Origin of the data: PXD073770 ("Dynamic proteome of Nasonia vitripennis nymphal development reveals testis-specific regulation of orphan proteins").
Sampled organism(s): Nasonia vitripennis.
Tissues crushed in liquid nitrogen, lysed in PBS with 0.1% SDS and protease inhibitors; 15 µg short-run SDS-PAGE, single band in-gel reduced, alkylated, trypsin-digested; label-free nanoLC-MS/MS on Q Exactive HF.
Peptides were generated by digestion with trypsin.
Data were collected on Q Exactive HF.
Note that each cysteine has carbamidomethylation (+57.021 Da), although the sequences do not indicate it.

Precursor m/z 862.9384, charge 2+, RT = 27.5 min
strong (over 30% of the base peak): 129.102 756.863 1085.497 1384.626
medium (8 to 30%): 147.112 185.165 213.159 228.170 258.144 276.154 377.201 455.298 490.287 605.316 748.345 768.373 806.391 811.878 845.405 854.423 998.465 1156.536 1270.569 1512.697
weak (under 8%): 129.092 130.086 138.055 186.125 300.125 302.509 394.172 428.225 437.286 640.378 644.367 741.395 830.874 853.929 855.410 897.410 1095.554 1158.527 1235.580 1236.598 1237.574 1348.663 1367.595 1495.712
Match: IVKNNASTEYDLTEK 0.99
Calculated monoisotopic mass: 1723.8628 Da
Intensity explained: 90%
Species: Nasonia vitripennis
Assigned peaks: y1-18 = 129.102, y1-17 = 130.086, y1 = 147.112, a2 = 185.165, b2 = 213.159, int VK = 228.170, y2-18 = 258.144, y2 = 276.154, y3 = 377.201, int KNNA = 428.225, b4-18 = 437.286, b4 = 455.298, y4 = 490.287, y5 = 605.316, b6 = 640.378, y13-17(2+) = 748.345, y13(2+) = 756.863, y6 = 768.373, y14(2+) = 806.391, precursor-18(2+) = 853.929, precursor-17(2+) = 854.423, y7 = 897.410, y8 = 998.465, y9 = 1085.497, y10 = 1156.536, b11 = 1235.580, y11 = 1270.569, b12 = 1348.663, y12-17 = 1367.595, y12 = 1384.626, y13-17 = 1495.712, y13 = 1512.697